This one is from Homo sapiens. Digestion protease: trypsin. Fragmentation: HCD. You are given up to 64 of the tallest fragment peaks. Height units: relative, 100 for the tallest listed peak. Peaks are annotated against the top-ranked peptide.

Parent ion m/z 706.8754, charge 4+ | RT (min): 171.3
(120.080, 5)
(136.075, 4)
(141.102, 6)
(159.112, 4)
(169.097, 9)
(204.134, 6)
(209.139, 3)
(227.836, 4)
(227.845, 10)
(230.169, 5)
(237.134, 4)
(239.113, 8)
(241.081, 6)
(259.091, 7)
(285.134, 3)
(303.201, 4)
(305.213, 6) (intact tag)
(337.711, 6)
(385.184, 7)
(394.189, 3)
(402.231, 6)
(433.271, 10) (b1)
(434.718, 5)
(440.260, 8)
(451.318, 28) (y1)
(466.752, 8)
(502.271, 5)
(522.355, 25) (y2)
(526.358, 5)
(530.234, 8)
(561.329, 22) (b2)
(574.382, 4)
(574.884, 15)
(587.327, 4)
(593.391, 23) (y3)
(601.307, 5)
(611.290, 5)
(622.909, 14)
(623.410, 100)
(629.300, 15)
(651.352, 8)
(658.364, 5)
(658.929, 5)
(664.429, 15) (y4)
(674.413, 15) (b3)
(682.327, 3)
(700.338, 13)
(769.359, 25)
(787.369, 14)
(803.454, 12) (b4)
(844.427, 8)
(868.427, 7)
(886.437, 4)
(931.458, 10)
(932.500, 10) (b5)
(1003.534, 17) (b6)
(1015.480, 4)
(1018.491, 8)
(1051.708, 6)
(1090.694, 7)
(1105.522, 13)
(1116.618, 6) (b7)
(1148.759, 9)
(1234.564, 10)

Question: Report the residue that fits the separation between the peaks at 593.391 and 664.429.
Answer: The step is 71.038; alanine (A) has residue mass 71.037 and matches it.

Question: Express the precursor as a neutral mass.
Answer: By the relation M = (m/z − 1.00728) × 4, M is 2823.472 Da.

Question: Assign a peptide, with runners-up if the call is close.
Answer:
* [+304.2071]-QQLEEALNASQEEEGSLAAAK[+304.2071] | 99%

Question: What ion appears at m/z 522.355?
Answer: Ion: y2. m/z: 522.355. Corresponds to the last 2 residues (AK), charge 1+.

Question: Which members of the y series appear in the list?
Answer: y1, y2, y3 and y4.

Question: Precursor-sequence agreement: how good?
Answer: With a calculated m/z of 706.8760, the error comes to -0.8 ppm.

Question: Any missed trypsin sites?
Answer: No missed cleavages.